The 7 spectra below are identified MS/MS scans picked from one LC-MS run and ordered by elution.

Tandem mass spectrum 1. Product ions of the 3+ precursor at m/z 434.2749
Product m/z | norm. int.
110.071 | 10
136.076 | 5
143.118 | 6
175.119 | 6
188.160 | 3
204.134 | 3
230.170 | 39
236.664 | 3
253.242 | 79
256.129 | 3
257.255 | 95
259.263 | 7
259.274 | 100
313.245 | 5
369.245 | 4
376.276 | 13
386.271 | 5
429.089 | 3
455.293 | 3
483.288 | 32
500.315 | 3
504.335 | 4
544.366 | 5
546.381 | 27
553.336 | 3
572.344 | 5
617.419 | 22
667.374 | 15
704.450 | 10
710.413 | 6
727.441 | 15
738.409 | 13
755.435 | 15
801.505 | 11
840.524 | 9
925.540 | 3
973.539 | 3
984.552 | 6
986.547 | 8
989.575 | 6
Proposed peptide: (tmt)-RNPSAIGK(tmt) 99%
Formula: C51[13C]8H103N15[15N]2O15
Ions assigned: 376.28 -> y1; 546.38 -> y3; 617.42 -> y4; 704.45 -> y5; 801.51 -> y6; 386.27 -> b1; 500.32 -> b2; 755.44 -> b5; 925.54 -> b7; 483.29 -> b2-NH3; 667.37 -> b4-NH3; 738.41 -> b5-NH3; 727.44 -> a5; 256.13 -> int. PSA; 230.17 -> intact tag

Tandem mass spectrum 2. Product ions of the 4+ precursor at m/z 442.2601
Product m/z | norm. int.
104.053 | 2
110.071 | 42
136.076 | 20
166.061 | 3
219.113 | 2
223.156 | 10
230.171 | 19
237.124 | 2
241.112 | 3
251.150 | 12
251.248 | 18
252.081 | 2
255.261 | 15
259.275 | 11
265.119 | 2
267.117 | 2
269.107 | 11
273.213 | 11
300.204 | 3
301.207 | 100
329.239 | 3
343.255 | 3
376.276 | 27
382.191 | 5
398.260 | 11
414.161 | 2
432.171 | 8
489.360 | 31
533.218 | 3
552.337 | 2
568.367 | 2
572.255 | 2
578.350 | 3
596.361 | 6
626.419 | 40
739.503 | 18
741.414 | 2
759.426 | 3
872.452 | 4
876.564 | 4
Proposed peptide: (tmt)-APPTYMHLHLK(tmt) 99%
Formula: C77[13C]8H134N18[15N]2O18S
Ions assigned: 376.28 -> y1; 489.36 -> y2; 626.42 -> y3; 739.50 -> y4; 876.56 -> y5; 301.21 -> b1; 398.26 -> b2; 596.36 -> b4; 759.43 -> b5; 578.35 -> b4-H2O; 741.41 -> b5-H2O; 872.45 -> b6-H2O; 273.21 -> a1; 568.37 -> a4; 223.16 -> int. HL-CO; 237.12 -> int. TY-CO; 241.11 -> int. MH-CO; 251.15 -> int. HL; 265.12 -> int. TY; 269.11 -> int. MH; 382.19 -> int. MHL; 432.17 -> int. YMH; 533.22 -> int. TYMH; 104.05 -> imm(M); 110.07 -> imm(H); 136.08 -> imm(Y); 230.17 -> intact tag

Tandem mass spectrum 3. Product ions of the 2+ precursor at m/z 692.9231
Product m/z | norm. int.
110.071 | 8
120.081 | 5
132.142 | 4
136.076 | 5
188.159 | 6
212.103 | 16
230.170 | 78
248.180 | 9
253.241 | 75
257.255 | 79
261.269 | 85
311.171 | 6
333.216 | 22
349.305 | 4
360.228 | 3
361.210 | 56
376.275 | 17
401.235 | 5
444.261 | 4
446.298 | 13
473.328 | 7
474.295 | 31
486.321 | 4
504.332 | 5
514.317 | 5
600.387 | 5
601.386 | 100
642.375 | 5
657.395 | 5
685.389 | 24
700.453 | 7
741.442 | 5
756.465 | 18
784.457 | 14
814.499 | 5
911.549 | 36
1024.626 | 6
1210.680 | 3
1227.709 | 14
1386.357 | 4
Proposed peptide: (tmt)-MLPNVPQK(tmt) 99%
Formula: C57[13C]8H111N13[15N]2O15S
Ions assigned: 376.28 -> y1; 504.33 -> y2; 601.39 -> y3; 700.45 -> y4; 814.50 -> y5; 911.55 -> y6; 1024.63 -> y7; 361.21 -> b1; 474.30 -> b2; 685.39 -> b4; 784.46 -> b5; 486.32 -> y2-H2O; 333.22 -> a1; 446.30 -> a2; 657.40 -> a4; 756.47 -> a5; 212.10 -> int. PN; 311.17 -> int. PNV; 230.17 -> intact tag

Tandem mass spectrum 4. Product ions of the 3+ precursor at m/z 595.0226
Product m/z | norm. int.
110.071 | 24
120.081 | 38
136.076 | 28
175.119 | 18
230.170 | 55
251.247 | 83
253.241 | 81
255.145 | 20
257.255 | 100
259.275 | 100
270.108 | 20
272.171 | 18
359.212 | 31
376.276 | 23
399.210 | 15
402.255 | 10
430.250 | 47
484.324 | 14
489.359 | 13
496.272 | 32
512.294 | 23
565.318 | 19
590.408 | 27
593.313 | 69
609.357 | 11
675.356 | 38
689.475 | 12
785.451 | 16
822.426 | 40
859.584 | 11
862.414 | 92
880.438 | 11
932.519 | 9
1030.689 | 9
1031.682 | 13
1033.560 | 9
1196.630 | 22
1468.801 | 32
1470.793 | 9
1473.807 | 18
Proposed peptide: (tmt)-K(tmt)YTFATEVIPR 99%
Formula: C78[13C]8H137N17[15N]2O21
Ions assigned: 175.12 -> y1; 272.17 -> y2; 484.32 -> y4; 785.45 -> y7; 932.52 -> y8; 1033.56 -> y9; 1196.63 -> y10; 255.15 -> y2-NH3; 120.08 -> imm(F); 136.08 -> imm(Y); 230.17 -> intact tag

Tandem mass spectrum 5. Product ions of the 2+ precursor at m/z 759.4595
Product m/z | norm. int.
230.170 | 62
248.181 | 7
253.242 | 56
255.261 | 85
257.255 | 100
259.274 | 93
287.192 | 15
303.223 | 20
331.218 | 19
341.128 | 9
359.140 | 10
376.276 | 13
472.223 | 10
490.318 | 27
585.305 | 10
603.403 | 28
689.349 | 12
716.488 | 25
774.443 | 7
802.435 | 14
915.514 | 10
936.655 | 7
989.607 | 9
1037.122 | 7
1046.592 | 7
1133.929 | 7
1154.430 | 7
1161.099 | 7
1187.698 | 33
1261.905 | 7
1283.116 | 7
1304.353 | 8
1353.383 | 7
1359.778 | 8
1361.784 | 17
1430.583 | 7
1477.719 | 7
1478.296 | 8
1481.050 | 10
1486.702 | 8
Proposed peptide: (tmt)-TPTC(cam)LLLNK(tmt) 90%; or (tmt)-TPTC(cam)LLINK(tmt) 5%
Leucine and isoleucine cannot be told apart here.
Formula: C62[13C]8H122N14[15N]2O18S
Ions assigned (top candidate): 376.28 -> y1; 490.32 -> y2; 603.40 -> y3; 716.49 -> y4; 989.61 -> y6; 1187.70 -> y8; 331.22 -> b1; 689.35 -> b4; 802.44 -> b5; 915.51 -> b6; 303.22 -> a1; 774.44 -> a5; 341.13 -> int. PTC(cam)-H2O; 359.14 -> int. PTC(cam); 472.22 -> int. PTC(cam)L; 585.31 -> int. PTC(cam)LL; 230.17 -> intact tag

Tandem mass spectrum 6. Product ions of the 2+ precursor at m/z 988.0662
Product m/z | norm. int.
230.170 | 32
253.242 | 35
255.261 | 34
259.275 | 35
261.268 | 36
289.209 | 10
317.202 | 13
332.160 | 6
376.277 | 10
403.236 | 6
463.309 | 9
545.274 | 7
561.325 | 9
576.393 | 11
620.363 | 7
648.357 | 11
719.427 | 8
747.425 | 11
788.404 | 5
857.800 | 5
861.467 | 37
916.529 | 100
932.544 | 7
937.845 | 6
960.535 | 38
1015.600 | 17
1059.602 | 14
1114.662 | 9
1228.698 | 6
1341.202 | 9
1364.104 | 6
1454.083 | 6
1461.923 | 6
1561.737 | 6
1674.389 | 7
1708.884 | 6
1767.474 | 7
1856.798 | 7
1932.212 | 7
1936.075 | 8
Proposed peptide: (tmt)-SPFSVNVVPGADLSK(tmt) 99%
Formula: C84[13C]8H149N19[15N]2O26
Ions assigned: 376.28 -> y1; 463.31 -> y2; 576.39 -> y3; 916.53 -> y7; 1015.60 -> y8; 1114.66 -> y9; 317.20 -> b1; 561.33 -> b3; 648.36 -> b4; 747.43 -> b5; 861.47 -> b6; 960.54 -> b7; 1059.60 -> b8; 289.21 -> a1; 620.36 -> a4; 719.43 -> a5; 932.54 -> a7; 332.16 -> int. PFS; 545.27 -> int. PFSVN; 230.17 -> intact tag

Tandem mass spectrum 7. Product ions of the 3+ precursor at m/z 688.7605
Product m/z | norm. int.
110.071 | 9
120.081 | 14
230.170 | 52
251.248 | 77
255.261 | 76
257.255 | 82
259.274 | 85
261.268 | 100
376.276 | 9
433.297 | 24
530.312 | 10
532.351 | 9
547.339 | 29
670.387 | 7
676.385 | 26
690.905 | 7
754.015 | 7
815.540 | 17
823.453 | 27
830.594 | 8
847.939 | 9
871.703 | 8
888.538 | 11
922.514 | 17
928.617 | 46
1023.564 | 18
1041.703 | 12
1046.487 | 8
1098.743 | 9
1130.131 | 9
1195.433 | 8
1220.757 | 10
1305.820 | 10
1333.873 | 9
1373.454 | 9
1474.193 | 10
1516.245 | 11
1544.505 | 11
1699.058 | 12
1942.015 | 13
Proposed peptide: (tmt)-K(tmt)DLLITVFENGK(tmt) 99%
Formula: C87[13C]12H165N18[15N]3O25
Ions assigned: 376.28 -> y1; 433.30 -> y2; 547.34 -> y3; 676.39 -> y4; 823.45 -> y5; 922.51 -> y6; 1023.56 -> y7; 815.54 -> b3; 928.62 -> b4; 1041.70 -> b5; 530.31 -> y3-NH3; 120.08 -> imm(F); 230.17 -> intact tag

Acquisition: The sample material stems from Mytilus galloprovincialis. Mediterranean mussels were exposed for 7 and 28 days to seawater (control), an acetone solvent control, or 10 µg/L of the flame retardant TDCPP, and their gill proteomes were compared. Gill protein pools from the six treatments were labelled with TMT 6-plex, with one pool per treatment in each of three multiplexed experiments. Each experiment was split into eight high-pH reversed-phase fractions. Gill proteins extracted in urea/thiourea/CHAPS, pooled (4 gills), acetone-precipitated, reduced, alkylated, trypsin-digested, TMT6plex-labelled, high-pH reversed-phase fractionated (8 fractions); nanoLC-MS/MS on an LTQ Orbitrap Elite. Proteolysis: trypsin. Mass spectrometer used: LTQ Orbitrap Elite.